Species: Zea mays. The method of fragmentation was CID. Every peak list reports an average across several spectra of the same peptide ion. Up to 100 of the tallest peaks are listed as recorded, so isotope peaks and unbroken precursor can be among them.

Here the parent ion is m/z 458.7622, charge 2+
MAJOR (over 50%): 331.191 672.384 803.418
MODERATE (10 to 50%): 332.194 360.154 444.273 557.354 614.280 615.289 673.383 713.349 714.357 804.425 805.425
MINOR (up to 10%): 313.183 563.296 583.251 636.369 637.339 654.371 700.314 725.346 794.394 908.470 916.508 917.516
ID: LMDLLPSK, probability 0.99
Share of listed intensity explained: 77% | Bonds covered: 5 of 7
Fragment annotation: 331.19 y3, 672.38 y6, 803.42 y7, 360.15 b3, 673.38 y6 13C, 804.43 y7 13C, 332.19 y3 13C, 557.35 y5, 805.43 y7 13C2, 444.27 y4, 313.18 y3-H2O, 654.37 y6-H2O, 916.51 precursor